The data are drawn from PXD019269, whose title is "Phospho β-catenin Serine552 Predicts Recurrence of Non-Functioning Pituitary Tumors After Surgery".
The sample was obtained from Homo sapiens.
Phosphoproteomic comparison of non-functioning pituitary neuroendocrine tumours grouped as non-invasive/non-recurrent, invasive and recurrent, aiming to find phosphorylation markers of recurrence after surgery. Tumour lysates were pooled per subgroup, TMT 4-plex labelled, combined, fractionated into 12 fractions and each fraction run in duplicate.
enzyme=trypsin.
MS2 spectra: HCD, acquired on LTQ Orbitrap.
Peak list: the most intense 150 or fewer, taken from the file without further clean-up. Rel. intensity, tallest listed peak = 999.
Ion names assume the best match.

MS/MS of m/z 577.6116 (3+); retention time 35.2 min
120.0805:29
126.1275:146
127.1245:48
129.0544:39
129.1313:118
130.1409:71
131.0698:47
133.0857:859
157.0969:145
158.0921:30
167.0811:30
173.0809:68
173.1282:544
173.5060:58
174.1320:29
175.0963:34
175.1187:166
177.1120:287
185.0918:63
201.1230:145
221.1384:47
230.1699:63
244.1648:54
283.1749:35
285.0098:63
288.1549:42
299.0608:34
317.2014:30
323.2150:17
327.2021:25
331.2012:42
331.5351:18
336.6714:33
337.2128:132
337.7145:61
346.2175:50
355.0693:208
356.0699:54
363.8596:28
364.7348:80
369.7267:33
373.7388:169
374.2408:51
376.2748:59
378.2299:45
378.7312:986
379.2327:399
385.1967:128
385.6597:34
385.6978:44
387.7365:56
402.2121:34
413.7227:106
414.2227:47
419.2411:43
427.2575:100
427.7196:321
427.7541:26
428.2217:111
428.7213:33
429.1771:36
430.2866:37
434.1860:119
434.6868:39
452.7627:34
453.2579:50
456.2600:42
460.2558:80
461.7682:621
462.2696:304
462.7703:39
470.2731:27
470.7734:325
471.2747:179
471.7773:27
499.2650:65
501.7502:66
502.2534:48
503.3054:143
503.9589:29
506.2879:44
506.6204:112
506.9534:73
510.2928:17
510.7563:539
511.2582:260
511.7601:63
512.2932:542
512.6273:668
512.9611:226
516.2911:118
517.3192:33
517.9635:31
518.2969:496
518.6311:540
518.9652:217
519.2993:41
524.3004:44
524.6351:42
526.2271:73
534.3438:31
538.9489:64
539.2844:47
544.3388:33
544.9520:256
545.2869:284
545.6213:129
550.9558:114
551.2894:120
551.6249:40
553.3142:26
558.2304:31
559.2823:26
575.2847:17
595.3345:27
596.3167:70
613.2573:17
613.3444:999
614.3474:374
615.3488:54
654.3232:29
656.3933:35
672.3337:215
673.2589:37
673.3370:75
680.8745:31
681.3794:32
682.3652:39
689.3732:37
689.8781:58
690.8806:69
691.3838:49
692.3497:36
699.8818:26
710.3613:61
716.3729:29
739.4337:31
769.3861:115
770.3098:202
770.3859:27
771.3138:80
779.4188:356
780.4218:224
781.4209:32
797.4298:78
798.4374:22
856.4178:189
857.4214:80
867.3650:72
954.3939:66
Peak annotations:
175.1187	y1 +R
419.2411	y3 +PF
516.2911	y4 +P
613.3444	y5 +P
317.2014	b1 +[+229.1629]-S
430.2866	b2 +L
517.3192	b3 +S
337.2128	b4 2+ +R
427.7196	b5 2+ +T[+79.9663]
158.0921	y1-NH3
402.2121	y3-NH3
499.2650	y4-NH3
596.3167	y5-NH3
682.3652	y6-H3PO4
779.4188	y7-H3PO4
656.3933	b4-NH3
378.7312	b5-H3PO4 2+
427.2575	b6-H3PO4 2+
510.7563	b7-H3PO4 2+
559.2823	b8-H3PO4 2+
544.9520	parent-H3PO4 3+
120.0805	imm(F)
230.1699	cleaved tag
126.1275	tag reporter
127.1245	tag reporter
129.1313	tag reporter
130.1409	tag reporter
337.7145	b4 2+ iso1
379.2327	b5-H3PO4 2+ iso1
428.2217	b5 2+ iso1
428.7213	b5 2+ iso2
511.2582	b7-H3PO4 2+ iso1
511.7601	b7-H3PO4 2+ iso2
545.2869	parent-H3PO4 3+ iso1
545.6213	parent-H3PO4 3+ iso2
614.3474	y5 iso1
615.3488	y5 iso2
780.4218	y7-H3PO4 iso1
781.4209	y7-H3PO4 iso2
Best hit: [+229.1629]-SLSRT[+79.9663]PS[+79.9663]PPPFR (prob. 99%)
Precursor error: -1.6 ppm; Explained intensity: 37%; Backbone bonds with an ion: 9 of 11; From protein: Arginine/serine-rich coiled-coil protein 2 (RSRC2, Q7L4I2); Protein positions: 216-227; Precursor neutral mass: 1729.813 Da; Order taken from the database: P6-S7, P10-F11